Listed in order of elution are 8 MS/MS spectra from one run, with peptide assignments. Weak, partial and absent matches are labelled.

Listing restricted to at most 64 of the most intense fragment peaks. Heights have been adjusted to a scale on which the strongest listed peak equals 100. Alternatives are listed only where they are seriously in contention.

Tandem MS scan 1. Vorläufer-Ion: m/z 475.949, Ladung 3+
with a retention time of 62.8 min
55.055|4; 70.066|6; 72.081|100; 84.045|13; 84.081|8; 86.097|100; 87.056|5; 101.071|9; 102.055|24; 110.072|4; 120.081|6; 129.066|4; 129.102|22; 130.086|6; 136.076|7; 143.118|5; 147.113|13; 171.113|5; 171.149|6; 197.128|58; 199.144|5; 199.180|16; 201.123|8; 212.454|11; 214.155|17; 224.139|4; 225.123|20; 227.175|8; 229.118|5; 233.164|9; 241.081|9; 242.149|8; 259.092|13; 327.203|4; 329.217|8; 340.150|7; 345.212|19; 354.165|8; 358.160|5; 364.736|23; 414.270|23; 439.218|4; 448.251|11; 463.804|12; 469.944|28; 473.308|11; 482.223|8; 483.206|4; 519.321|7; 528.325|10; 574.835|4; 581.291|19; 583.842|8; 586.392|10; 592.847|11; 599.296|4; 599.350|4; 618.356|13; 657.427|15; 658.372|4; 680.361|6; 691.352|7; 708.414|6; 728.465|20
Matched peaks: 70.066 [immonium P], 72.081 [immonium V], 84.045 [immonium E-H2O], 84.081 [immonium K-NH3], 86.097 [immonium L/I], 101.071 [a1], 102.055 [immonium E], 129.102 [y1-H2O], 130.086 [y1-NH3], 143.118 [internal VA-CO], 147.113 [y1], 171.113 [internal VA], 171.149 [internal VV-CO], 199.144 [internal VV], 201.123 [internal EV-CO], 214.155 [a2], 224.139 [b2-H2O], 225.123 [b2-NH3], 229.118 [internal EV], 241.081 [internal EE-H2O], 242.149 [b2], 259.092 [internal EE], 327.203 [y3-H2O], 329.217 [y6²⁺], 340.150 [internal EEV-H2O], 345.212 [y3], 354.165 [b3-NH3], 358.160 [internal EEV], 364.736 [y7²⁺], 414.270 [y8²⁺], 463.804 [y9²⁺], 469.944 [precursor-H2O³⁺], 473.308 [y4], 482.223 [b4-H2O], 483.206 [b4-NH3], 519.321 [y10-H2O²⁺], 528.325 [y10²⁺], 581.291 [b5-H2O], 583.842 [y11-H2O²⁺], 586.392 [y5], 592.847 [y11²⁺], 657.427 [y6], 680.361 [b6-H2O], 728.465 [y7]
Candidates:
  QLEEVVAAIKPTK: 99%
Modifications: none | Cleavages seen: 10 of 12

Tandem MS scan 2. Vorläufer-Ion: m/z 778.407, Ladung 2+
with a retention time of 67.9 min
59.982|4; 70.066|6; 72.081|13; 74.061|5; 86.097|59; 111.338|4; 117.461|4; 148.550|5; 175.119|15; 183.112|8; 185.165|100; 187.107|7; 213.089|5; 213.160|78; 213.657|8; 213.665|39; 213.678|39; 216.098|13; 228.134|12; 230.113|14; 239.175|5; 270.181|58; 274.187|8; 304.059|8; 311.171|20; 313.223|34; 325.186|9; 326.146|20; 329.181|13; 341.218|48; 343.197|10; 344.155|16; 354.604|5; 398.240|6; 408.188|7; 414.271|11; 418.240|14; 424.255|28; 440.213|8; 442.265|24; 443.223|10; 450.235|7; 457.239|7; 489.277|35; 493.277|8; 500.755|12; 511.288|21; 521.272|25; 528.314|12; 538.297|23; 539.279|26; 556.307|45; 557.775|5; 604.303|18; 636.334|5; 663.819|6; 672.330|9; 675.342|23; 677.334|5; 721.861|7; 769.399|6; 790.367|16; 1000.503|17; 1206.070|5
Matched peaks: 70.066 [immonium P], 72.081 [immonium V], 74.061 [immonium T], 86.097 [immonium L/I], 175.119 [y1], 185.165 [a2], 187.107 [internal SV], 213.160 [b2], 216.098 [internal TN], 228.134 [internal VGA], 230.113 [internal GAT], 270.181 [b3], 274.187 [y2], 313.223 [a4], 325.186 [internal NPL], 329.181 [internal VGAT], 341.218 [b4], 344.155 [internal GATN], 414.271 [a5], 418.240 [y4], 424.255 [b5-H2O], 440.213 [internal NPLD], 442.265 [b5], 443.223 [y9-H2O²⁺], 489.277 [y5], 500.755 [y10²⁺], 528.314 [a6], 538.297 [b6-H2O], 539.279 [b6-NH3], 556.307 [b6], 557.775 [y11²⁺], 604.303 [y6], 636.334 [b7-NH3], 663.819 [y14-NH3²⁺], 672.330 [y14²⁺], 675.342 [y7], 721.861 [y15²⁺], 769.399 [precursor-H2O²⁺], 790.367 [y8], 1000.503 [y10]
Candidates:
  IVGATNPLDADAGSVR: 99%
Modifications: none | Cleavages seen: 13 of 15

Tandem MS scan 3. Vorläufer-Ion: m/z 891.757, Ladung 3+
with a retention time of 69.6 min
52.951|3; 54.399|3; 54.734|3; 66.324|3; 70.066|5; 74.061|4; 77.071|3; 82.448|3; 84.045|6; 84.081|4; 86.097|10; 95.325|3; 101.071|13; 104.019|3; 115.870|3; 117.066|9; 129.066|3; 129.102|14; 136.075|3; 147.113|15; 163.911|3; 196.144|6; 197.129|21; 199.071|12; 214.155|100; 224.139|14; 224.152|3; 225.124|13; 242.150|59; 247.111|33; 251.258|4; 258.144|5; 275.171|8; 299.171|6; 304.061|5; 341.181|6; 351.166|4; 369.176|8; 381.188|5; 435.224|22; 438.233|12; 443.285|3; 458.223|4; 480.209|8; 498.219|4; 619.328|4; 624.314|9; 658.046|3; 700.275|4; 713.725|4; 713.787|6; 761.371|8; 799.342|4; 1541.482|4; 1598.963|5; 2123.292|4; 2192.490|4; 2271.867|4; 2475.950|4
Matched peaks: 74.061 [y1²⁺], 84.045 [immonium E-H2O], 84.081 [immonium K-NH3], 86.097 [immonium L/I], 101.071 [a1], 129.102 [y1-H2O], 136.075 [immonium Y], 147.113 [y1], 214.155 [a2], 224.139 [b2-H2O], 225.124 [b2-NH3], 242.150 [b2], 258.144 [y2-NH3], 275.171 [y2], 299.171 [b3], 369.176 [b4-NH3], 381.188 [y5²⁺], 438.233 [y3], 498.219 [b5-NH3], 624.314 [y4], 700.275 [b7-NH3], 761.371 [y5], 799.342 [b8-NH3]
Candidates:
  QLGSESDVQGHDSSTTGLIHWYQK: 90%
Modifications: none | Cleavages seen: 7 of 23

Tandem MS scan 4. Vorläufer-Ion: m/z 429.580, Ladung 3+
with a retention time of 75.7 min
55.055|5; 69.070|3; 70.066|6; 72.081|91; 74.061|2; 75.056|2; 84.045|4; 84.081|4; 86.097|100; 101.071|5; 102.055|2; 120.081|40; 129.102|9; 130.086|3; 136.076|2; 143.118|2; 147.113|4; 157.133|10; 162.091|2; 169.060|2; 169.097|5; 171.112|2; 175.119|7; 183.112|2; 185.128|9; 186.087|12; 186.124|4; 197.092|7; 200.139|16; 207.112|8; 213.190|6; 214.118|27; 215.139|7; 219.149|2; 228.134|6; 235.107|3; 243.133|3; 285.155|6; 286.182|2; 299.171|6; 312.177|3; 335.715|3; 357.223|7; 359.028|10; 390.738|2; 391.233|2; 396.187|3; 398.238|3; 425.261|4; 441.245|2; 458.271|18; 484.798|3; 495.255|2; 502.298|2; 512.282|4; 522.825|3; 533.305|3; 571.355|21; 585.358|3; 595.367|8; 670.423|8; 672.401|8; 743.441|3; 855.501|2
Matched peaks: 74.061 [immonium T], 86.097 [immonium L/I], 120.081 [immonium F], 175.119 [y1], 207.112 [a2], 235.107 [b2], 312.177 [y2], 425.261 [y3], 595.367 [y5]
Candidates:
  FSTTAALGLIHR: 90%
Modifications: none | Cleavages seen: 5 of 11

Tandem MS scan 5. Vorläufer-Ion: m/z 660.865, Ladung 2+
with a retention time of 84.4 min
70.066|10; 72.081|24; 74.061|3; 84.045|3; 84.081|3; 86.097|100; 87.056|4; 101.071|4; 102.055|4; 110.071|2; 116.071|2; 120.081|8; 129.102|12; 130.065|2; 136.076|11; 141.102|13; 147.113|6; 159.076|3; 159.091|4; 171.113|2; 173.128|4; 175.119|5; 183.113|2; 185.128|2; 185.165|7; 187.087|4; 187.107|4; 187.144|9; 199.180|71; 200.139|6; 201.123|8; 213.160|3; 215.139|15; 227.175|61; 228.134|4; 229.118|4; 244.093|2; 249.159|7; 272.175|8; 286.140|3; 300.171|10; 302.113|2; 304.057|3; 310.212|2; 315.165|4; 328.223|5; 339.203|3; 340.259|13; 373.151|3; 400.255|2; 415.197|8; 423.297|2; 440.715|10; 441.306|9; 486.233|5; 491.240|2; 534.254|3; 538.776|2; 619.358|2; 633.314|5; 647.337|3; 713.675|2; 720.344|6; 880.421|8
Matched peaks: 70.066 [immonium P], 72.081 [immonium V], 74.061 [immonium T], 84.045 [immonium E-H2O], 84.081 [immonium K-NH3], 86.097 [immonium L/I], 87.056 [immonium N], 102.055 [immonium E], 120.081 [immonium F], 129.102 [y1-H2O], 147.113 [y1], 187.144 [internal LT-CO], 199.180 [a2], 215.139 [internal LT], 227.175 [b2], 310.212 [internal ILT-H2O], 328.223 [internal ILT], 340.259 [b3], 423.297 [b4-H2O], 440.715 [y7²⁺], 441.306 [b4], 491.240 [y8²⁺], 538.776 [y9-H2O²⁺], 880.421 [y7]
Candidates:
  IILTPNVM(+15.99)EFK: 90%
Modifications: oxidation on M8 | Cleavages seen: 4 of 10

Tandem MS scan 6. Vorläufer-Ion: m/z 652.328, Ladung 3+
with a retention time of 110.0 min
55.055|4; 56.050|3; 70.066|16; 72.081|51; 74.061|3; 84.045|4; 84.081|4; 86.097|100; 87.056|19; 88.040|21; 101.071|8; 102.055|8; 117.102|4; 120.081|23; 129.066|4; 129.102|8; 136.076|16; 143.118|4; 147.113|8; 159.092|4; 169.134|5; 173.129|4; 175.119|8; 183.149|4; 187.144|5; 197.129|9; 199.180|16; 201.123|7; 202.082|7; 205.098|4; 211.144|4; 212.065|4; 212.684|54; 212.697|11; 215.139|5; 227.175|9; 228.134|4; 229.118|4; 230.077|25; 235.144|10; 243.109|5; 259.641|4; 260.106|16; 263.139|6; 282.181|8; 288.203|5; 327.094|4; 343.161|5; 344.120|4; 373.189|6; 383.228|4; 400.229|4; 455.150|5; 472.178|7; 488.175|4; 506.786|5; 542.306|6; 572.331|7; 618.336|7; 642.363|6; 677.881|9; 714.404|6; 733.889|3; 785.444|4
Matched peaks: 72.081 [immonium V], 84.045 [immonium E-H2O], 86.097 [immonium L/I], 87.056 [a1], 88.040 [immonium D], 101.071 [immonium Q], 102.055 [immonium E], 120.081 [immonium F], 129.066 [internal AG], 173.129 [internal SI-CO], 175.119 [y1], 201.123 [internal SI], 202.082 [a2], 212.065 [b2-H2O], 228.134 [internal GAV], 230.077 [b2], 243.109 [internal NQ], 288.203 [y2], 327.094 [b3-NH3], 344.120 [b3], 455.150 [b4-NH3], 472.178 [b4], 506.786 [y10²⁺], 542.306 [y11²⁺], 572.331 [y4], 642.363 [y13²⁺], 677.881 [y14²⁺], 714.404 [y6], 733.889 [y15-NH3²⁺], 785.444 [y7]
Candidates:
  NDNQEASIAGAVAAAHFIR: 99%
Modifications: none | Cleavages seen: 12 of 18

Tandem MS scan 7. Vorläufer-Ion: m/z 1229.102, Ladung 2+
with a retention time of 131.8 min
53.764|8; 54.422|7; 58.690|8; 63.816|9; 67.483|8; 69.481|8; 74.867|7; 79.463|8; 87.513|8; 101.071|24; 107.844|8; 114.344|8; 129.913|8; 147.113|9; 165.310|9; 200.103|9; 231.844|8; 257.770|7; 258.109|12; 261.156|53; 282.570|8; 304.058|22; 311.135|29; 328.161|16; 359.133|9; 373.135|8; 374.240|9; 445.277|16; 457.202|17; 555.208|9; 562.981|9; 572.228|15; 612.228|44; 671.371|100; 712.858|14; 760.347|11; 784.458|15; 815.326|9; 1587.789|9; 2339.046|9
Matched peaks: 101.071 [a1], 147.113 [y1], 200.103 [b2], 258.109 [internal QE], 261.156 [y2], 311.135 [b3-NH3], 328.161 [b3], 359.133 [internal DGW], 373.135 [internal QED], 374.240 [y3], 445.277 [y4], 457.202 [b4], 555.208 [b5-NH3], 572.228 [b5], 612.228 [b6-NH3], 671.371 [y6], 784.458 [y7], 815.326 [b7]
Candidates:
  QAQEDGWVPGETLFDIPEAINK: 99%
Modifications: none | Cleavages seen: 11 of 21

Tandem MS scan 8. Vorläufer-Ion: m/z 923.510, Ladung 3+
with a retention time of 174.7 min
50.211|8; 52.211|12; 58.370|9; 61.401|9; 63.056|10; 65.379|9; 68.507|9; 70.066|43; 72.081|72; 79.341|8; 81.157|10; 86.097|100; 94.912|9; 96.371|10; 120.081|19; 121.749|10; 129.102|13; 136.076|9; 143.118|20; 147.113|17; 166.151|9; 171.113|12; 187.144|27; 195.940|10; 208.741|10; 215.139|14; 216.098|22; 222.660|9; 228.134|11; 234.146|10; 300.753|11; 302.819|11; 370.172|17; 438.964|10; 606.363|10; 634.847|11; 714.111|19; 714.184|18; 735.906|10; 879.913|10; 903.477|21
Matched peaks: 70.066 [immonium P], 72.081 [immonium V], 86.097 [immonium L/I], 120.081 [immonium F], 129.102 [y1-H2O], 143.118 [a2], 147.113 [y1], 171.113 [b2], 216.098 [internal TN], 228.134 [internal NI], 606.363 [b7], 903.477 [y8]
Candidates:
  GIPPGALLSFVSELGVTNIPSTTEIQK: 60%

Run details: Sample organism: Cryptococcus neoformans VNI. Sample conditions: strain: clinical isolate 2807 (VNI); material: cytoplasmic protein extract of yeast cells; medium: minimal medium. The sample was digested using trypsin. Recorded on Q Exactive HF.